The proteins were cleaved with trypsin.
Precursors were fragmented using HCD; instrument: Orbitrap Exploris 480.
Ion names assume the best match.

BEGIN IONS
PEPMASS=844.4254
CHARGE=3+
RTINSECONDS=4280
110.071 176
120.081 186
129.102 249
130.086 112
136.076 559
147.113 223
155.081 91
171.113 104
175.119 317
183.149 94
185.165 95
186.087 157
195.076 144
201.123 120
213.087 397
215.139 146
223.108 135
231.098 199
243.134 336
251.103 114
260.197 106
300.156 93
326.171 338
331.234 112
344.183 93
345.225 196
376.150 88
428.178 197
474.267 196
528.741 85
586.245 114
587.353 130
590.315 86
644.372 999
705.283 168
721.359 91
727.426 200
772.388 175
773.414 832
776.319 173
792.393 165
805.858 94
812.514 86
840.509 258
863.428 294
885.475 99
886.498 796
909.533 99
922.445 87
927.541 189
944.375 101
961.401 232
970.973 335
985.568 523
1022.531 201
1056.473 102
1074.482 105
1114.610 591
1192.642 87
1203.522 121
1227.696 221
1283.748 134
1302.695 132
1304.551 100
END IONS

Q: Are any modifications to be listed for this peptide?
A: No modifications to list.

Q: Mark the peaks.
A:
* 644.37 = y_6
* 773.41 = y_7
* 886.50 = y_8
* 1114.61 = y_10
* 136.08 = Imm-Y
* 985.57 = y_9
* 213.09 = b_2-H2O
* 326.17 = b_3-H2O
* 243.13 = int IE
* 175.12 = y_1
* 1227.70 = y_11
* 231.10 = b_2
* 428.18 = int PTND
* 345.23 = y_3
* 474.27 = y_4
* 705.28 = int PTNDYN
* 186.09 = int NA
* 215.14 = int TI
* 587.35 = y_5
* 171.11 = int GL
* 344.18 = b_3
* 300.16 = int LEG

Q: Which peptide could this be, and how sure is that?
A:
- ETIPTNDYNAGQIEVLEGLEAVR (prob. 0.99)

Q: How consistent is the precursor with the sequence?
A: Theoretical m/z = 844.4256, thus error = -0.3 ppm.

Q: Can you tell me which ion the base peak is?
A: That peak, m/z 644.372, is y_6: the last 6 residues (GLEAVR), charge 1+.